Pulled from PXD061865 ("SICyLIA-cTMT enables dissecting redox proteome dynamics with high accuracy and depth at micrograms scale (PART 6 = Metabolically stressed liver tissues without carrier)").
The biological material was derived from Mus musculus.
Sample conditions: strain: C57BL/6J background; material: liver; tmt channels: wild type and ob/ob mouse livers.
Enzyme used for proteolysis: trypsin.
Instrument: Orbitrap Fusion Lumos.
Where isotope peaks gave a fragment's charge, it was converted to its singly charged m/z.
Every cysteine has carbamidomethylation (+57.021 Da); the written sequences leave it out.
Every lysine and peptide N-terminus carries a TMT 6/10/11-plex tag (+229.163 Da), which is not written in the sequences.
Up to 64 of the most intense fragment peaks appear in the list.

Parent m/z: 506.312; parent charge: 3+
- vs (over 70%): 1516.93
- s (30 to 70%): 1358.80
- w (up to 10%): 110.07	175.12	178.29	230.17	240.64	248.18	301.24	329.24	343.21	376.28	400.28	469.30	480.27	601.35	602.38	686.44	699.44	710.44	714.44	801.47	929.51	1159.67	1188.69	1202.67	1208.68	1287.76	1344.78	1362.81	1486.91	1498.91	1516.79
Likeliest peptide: VSGAGLSPSRK
Est. probability: 0.90
Chemical formula: C60[13C]8H119N17[15N]2O19
Calculated mass: 1515.9139 Da
Intensity explained: 60%
Protein match: 182 kDa tankyrase-1-binding protein (Tnks1bp1, P58871)
Protein positions: 1125-1135
Taxon: Mus musculus
Ions assigned: intact tag at 230.17; a1 at 301.24; b1 at 329.24; y1 at 376.28; b5 at 601.35; y3-NH3 at 602.38; a6 at 686.44; y4-NH3 at 699.44; b6 at 714.44; b7 at 801.47; y10 at 1188.69; prec at 1516.93